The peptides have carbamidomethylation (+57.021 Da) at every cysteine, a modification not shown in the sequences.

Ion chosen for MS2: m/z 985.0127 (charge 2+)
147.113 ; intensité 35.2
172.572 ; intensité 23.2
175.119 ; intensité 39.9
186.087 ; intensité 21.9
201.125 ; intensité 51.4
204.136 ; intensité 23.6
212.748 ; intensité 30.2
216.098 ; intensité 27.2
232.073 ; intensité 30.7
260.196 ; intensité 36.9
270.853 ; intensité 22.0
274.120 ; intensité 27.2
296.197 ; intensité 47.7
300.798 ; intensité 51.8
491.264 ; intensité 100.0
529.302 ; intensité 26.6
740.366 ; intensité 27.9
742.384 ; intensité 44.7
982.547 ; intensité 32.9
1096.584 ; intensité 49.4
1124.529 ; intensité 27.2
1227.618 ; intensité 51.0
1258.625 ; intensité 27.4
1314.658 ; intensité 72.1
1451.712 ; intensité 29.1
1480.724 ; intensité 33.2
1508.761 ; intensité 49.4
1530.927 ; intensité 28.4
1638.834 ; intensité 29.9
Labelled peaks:
| m/z | ion |
|---|---|
| 147.113 | y1 |
| 260.196 | y2 |
| 491.264 | y4 |
| 982.547 | y9 |
| 1096.584 | y11 |
| 1227.618 | y12 |
| 1314.658 | y13 |
| 1451.712 | y14 |
| 1508.761 | y15 |
| 201.125 | b2 |
| 742.384 | b7 |
| 1124.529 | b11 |
| 296.197 | b3-18 |
| 232.073 | int(CA) |
| 274.120 | int(IC) |
Ranked matches:
1. ISIFGHSMGGHGALICALK (almost certain)
Modified residues: only the fixed ones
Chemical formula: C87H141N25O23S2
Calculated monoisotopic mass: 1968.0074 Da
Mass error: +1.8 ppm
Explained intensity: 62%
Backbone bonds with an ion: 11 of 18
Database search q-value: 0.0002
Protein match: S-formylglutathione hydrolase (Esd, B0BNE5)
Residues: 143-161
Organism: Rattus norvegicus
Observed mass: 1968.011 Da

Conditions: Source organism: Rattus norvegicus. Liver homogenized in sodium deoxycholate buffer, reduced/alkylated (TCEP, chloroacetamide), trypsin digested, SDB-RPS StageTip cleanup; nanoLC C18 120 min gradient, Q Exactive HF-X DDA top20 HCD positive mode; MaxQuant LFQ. Recorded for this sample: strain: Sprague-Dawley; material: liver; treatment: disulfiram; dose: 100 mg/kg body weight; medium: standard diet; time: 12 weeks. Proteins were proteolysed with trypsin. These are HCD spectra.